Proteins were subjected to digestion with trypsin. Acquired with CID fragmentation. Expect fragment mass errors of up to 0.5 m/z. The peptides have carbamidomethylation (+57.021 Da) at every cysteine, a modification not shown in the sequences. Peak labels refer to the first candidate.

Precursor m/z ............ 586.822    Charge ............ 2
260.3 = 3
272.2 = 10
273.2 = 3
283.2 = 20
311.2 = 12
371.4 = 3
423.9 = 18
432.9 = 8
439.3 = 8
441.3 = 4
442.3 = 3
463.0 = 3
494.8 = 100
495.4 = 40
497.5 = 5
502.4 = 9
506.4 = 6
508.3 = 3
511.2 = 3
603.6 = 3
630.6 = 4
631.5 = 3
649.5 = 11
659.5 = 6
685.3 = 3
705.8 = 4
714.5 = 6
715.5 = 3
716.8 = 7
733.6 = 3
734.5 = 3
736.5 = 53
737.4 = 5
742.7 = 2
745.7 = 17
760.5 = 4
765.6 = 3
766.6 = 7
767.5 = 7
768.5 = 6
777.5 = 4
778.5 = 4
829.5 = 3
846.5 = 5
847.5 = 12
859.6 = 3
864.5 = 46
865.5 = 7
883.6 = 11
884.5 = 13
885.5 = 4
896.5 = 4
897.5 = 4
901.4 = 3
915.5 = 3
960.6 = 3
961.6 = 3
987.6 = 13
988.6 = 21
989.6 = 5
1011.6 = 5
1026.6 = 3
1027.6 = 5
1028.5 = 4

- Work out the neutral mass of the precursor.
  It is 1171.629 Da, since (m/z − 1.00728) × 2 gives that value.

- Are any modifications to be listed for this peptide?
  Yes, this peptide has oxidation on M5.

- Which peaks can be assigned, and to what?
  260.3 = y2 | 777.5 = y6 | 987.6 = y8 | 494.8 = y8(2+) | 283.2 = b3 | 1026.6 = b9 | 760.5 = y6-NH3 | 896.5 = b8-NH3

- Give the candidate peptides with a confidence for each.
  ANPLM(ox)LQEIK
Probability correct: 95%

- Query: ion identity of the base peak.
  m/z 494.8 is labelled y8(2+), which refers to the last 8 residues (PLMLQEIK), charge 2+.

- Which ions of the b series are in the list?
  b3 and b9.